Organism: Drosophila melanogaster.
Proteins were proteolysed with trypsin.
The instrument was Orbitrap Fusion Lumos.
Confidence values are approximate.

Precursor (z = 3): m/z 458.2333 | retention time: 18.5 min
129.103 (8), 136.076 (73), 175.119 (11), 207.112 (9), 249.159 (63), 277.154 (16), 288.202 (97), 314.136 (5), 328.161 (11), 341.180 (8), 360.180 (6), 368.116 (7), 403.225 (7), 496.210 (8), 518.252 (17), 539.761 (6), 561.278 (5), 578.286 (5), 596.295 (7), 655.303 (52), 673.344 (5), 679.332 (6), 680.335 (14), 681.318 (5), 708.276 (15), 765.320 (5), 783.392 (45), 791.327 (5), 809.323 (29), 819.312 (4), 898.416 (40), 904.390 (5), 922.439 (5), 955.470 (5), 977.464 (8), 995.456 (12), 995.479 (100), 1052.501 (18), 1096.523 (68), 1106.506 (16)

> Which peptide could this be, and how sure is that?
YLTPDKHDDIR
Conf.: 0.99

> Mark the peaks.
136.08 is immonium Y, 175.12 is y1, 249.16 is a2, 277.15 is b2, 288.20 is y2, 328.16 is y5++, 341.18 is internal-PDK, 368.12 is internal-HDD, 403.23 is y3, 496.21 is internal-DKHD, 518.25 is y4, 539.76 is y9-H2O++, 596.30 is y10-H2O++, 655.30 is y5, 783.39 is y6, 898.42 is y7, 977.46 is y8-H2O, 995.48 is y8, 1096.52 is y9

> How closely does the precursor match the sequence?
Since the calculated m/z is 458.2334, the error works out to -0.2 ppm.